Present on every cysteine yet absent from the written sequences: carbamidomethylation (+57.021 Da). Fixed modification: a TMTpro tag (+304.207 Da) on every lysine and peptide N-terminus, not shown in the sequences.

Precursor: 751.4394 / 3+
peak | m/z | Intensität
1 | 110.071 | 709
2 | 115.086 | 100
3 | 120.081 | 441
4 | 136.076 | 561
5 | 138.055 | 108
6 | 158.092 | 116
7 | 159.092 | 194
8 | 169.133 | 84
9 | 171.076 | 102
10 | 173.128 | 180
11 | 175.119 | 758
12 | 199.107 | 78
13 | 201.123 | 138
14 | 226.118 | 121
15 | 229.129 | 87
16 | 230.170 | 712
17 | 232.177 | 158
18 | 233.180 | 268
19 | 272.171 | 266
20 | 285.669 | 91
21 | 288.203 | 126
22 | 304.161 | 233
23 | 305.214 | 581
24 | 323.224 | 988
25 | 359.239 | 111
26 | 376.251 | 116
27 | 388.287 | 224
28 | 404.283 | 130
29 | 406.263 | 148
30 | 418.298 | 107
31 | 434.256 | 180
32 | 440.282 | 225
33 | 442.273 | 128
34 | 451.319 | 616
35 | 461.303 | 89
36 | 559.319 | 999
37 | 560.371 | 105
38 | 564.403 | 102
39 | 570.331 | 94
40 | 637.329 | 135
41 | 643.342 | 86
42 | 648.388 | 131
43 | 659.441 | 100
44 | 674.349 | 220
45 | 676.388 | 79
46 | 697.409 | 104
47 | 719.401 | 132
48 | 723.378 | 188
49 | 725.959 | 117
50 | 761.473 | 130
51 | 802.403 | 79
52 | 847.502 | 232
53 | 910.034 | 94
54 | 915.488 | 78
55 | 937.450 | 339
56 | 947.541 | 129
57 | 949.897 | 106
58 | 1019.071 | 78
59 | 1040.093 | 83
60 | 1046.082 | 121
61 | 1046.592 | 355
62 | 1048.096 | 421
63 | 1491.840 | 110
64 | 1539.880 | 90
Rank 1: ELTIGSKLQDAEIAR, confident, 99%
Elemental formula: C86[13C]14H172N22[15N]4O31
Mass error: -3.1 ppm
Matched intensity: 30%
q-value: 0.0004
Source protein: Protein S100-A6 (S100A6, P06703)
Residues: 41-55
Precursor neutral mass: 2251.296 Da
Fragment ions: 175.12 = y1 | 359.24 = y3 | 559.32 = y5 | 674.35 = y6 | 802.40 = y7 | 915.49 = y8 | 1491.84 = y11 | 910.03 = y14++ | 434.26 = b1 | 648.39 = b3 | 761.47 = b4 | 725.96 = b8++ | 847.50 = b10++ | 947.54 = b12++ | 158.09 = y1-NH3 | 229.13 = y2-NH3 | 406.26 = a1 | 305.21 = intact tag

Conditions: Taxon: Homo sapiens. Peptides were generated by digestion with trypsin. Which instrument and fragmentation? Orbitrap Exploris 480 and HCD.